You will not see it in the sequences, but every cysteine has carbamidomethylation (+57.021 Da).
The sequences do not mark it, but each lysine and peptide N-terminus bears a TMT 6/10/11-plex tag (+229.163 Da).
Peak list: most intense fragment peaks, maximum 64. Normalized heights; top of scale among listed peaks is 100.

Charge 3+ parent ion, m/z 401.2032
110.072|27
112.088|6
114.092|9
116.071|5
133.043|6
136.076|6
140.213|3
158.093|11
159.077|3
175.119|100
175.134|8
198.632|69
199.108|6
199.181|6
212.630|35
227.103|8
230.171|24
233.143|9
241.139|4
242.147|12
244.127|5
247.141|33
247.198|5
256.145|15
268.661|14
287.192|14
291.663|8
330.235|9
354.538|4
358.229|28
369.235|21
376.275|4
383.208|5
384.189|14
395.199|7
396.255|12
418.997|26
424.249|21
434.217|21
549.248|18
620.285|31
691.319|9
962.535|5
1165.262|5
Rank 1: GHSAADCVR
Estimated confidence: high, 99%
Elemental formula: C45[13C]4H81N16[15N]O16S | Calculated mass: 1200.5872 Da | Precursor mass error: +0.4 ppm | Explained intensity: 58% | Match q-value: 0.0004 | Protein match: Pleckstrin homology domain-containing family H member 2 (PLEKHH2, A0A8V0ZK98) | Protein positions: 1391-1399 | Organism: Gallus gallus | Precursor neutral mass: 1200.588 Da
Identified fragments: 110.072: imm H, 112.088: imm R-17, 133.043: imm C(cam), 158.093: y1-17, 159.077: SA internal, 175.119: y1, 212.630: b2(2+), 230.171: cleaved tag, 247.141: b3-18(2+), 256.145: b3(2+), 287.192: b1, 291.663: b4(2+), 395.199: prec-18(3+), 396.255: a2, 424.249: b2, 434.217: y3, 549.248: y4, 620.285: y5, 691.319: y6

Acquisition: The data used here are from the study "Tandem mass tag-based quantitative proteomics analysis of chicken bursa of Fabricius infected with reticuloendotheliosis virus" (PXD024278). The sample material stems from Gallus gallus. Digestion: trypsin. How were the spectra acquired? On Q Exactive Plus, using HCD.